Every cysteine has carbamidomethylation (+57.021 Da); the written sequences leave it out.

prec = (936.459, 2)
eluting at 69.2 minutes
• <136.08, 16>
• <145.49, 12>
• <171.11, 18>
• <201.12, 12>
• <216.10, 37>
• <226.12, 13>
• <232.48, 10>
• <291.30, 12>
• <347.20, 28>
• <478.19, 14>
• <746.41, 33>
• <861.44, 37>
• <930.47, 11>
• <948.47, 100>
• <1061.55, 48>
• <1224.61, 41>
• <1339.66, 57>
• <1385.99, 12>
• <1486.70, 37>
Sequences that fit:
#1 GLSQFDYLSDSAQIATR [secure]
Modifications: none
Elemental formula: C81H126N22O29
Theoretical neutral mass: 1870.9061 Da
Intensity explained: 85%
Bond coverage: 9 of 16
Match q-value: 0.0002
Protein: Catalase (ASPBRDRAFT_35995, A0A1L9UYS1)
Residues: 528-544
Precursor neutral mass: 1870.903 Da
Residues the ladder does not order: G1-L2, S3-Q4, S11-I14, A15-R17
Explained peaks: y9 948.47, y12 1339.66, y10 1061.55, y11 1224.61, y13 1486.70, y8 861.44, int SQ 216.10, y7 746.41, y3 347.20, b2 171.11, imm Y 136.08, y9-H2O 930.47

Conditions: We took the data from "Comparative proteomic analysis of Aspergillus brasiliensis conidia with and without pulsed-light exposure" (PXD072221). The material is from Aspergillus brasiliensis CBS 101740. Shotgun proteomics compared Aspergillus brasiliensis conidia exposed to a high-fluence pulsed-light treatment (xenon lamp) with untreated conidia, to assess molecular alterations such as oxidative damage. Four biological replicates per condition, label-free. Conditions of this sample: strain: CBS 101740; material: conidia; treatment: pulsed light; dose: 1.24 J/cm2. Digestion was done with trypsin. The experiment used Q Exactive HF as its mass spectrometer.